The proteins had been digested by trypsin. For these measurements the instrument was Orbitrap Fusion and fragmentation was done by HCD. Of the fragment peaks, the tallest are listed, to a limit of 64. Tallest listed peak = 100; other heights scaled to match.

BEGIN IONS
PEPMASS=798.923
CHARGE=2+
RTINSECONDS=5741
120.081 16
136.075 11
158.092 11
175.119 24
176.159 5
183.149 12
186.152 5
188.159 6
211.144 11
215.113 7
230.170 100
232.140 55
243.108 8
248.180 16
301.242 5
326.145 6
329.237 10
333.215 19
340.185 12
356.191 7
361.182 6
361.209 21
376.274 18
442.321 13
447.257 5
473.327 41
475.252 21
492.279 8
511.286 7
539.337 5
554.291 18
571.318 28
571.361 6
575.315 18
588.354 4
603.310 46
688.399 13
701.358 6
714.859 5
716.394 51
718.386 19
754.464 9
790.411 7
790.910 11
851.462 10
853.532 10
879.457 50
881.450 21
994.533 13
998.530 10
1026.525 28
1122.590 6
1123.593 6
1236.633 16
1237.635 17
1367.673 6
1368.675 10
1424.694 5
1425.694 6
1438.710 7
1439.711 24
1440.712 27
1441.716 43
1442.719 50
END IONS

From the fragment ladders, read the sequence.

A precursor at m/z 798.923 with charge 2+ means a neutral mass of 1595.831 Da.

y ladder (C-terminus first), start = water + proton (19.018):
y1 175.119: +156.101 = R
y2 232.140: +57.021 = G
y3 361.182: +129.042 = E
y5 571.318: +210.136 = tentatively L/I + P, order unknown
y6 718.386: +147.068 = F
y7 881.450: +163.064 = Y
y8 994.533: +113.083 = L/I
y9 1122.590: +128.057 = Q
y10 1236.633: +114.043 = N
Taking the last y ion from MH+ leaves 360.21 = M with the terminal +229.16

Beginning at a proton (1.007), read the b ions from the N-terminus:
b1 361.209: +360.202 = M with the terminal +229.16
b2 475.252: +114.043 = N
b3 603.310: +128.058 = Q
b4 716.394: +113.084 = L/I
b5 879.457: +163.063 = Y
b6 1026.525: +147.068 = F

That gives (tmt)-MNQLYF(210.136 Da)EGR; these steps do not settle the rest. L = Leu or Ile.

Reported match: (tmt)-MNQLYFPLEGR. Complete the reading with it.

210.136 = PL (calculated 210.137)
The peptide's calculated mass is 1595.833 Da.

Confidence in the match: 0.99
Ion assignments: {"120.081": "immonium F", "136.075": "immonium Y", "158.092": "y1-NH3", "175.119": "y1", "183.149": "PL-CO internal", "211.144": "PL internal", "215.113": "y2-NH3", "230.170": "whole tag", "232.140": "y2", "243.108": "NQ internal", "333.215": "a1", "340.185": "PLE internal", "356.191": "NQL internal", "361.182": "y3", "361.209": "b1", "447.257": "a2", "475.252": "b2", "554.291": "y5-NH3", "571.318": "y5", "575.315": "a3", "603.310": "b3", "688.399": "a4", "701.358": "y6-NH3", "716.394": "b4", "718.386": "y6", "790.411": "parent-NH3²⁺", "790.910": "parent-NH3²⁺ M+1", "851.462": "a5", "879.457": "b5", "881.450": "y7", "994.533": "y8", "998.530": "a6", "1026.525": "b6", "1122.590": "y9", "1123.593": "y9 M+1", "1236.633": "y10", "1237.635": "y10 M+1"}